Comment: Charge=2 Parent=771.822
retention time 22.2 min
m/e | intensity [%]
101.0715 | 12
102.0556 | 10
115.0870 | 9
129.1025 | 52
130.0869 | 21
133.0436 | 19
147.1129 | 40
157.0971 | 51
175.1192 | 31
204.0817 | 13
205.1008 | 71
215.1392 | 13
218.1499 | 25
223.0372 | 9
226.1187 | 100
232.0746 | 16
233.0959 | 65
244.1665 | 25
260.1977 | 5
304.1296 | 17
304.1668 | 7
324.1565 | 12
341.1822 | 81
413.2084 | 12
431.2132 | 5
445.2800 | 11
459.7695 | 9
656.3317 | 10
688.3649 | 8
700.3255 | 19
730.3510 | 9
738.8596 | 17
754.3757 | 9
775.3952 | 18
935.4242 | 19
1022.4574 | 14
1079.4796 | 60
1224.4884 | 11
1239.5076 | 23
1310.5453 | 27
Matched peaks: y1 (147.1129), y2 (260.1977), y4 (445.2800), y6 (688.3649), y7 (775.3952), y8 (935.4242), y9 (1022.4574), y10 (1079.4796), y11 (1239.5076), y12 (1310.5453), b2 (233.0959), b3 (304.1296), y1-H2O (129.1025), y1-NH3 (130.0869), a2 (205.1008), internal AC[+57.0215]-CO (204.0817), internal AC[+57.0215] (232.0746), E immonium (102.0556), C(cam) immonium (133.0436)
Shortlist:
- TMAC[+57.0215]GSC[+57.0215]SNENALK | 99%
Mods: carbamidomethylation on C4 and carbamidomethylation on C7
Formula: C58H99N19O24S3
Share of listed intensity explained: 52%
Species: Homo sapiens
Precursor neutral mass: 1541.629 Da
Order not shown by the fragments: T1-M2, N9-E10, N11-A12

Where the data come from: Source species: Homo sapiens. Which fragmentation method? HCD.